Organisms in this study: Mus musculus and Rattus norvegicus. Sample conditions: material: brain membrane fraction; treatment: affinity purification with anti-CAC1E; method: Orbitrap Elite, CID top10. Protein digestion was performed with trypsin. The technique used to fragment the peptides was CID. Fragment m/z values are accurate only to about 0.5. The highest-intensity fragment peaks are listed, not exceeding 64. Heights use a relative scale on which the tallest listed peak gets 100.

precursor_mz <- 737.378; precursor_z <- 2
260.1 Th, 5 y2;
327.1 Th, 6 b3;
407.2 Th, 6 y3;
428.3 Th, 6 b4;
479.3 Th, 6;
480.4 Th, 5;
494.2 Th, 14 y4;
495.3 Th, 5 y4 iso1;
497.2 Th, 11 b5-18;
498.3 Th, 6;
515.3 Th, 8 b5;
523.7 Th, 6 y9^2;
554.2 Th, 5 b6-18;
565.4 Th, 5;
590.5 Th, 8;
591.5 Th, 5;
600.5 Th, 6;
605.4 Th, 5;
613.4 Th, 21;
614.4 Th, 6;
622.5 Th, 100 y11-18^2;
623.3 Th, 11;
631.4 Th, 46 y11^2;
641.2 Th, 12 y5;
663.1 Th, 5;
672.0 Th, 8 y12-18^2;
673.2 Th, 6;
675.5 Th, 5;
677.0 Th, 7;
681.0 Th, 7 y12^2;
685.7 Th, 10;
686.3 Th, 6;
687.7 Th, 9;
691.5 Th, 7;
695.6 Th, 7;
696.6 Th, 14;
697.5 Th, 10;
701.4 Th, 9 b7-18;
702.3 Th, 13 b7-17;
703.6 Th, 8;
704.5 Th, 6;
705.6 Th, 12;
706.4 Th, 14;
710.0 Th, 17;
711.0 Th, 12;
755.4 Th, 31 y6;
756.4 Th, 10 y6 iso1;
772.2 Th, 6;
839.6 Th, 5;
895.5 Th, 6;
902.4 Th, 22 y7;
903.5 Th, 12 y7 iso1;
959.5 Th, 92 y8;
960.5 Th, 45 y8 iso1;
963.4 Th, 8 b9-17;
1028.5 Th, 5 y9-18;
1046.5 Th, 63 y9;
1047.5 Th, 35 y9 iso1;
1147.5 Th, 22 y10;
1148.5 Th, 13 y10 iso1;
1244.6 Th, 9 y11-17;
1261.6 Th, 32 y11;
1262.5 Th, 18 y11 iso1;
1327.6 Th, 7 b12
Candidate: LVNTSGFNM(ox)SFLK
Confidence: very high, 99%
Runners-up: none in contention
Modifications: oxidation on M9
Calculated monoisotopic mass: 1472.7334 Da
Precursor neutral mass: 1472.741 Da
Stretches of unproven order: none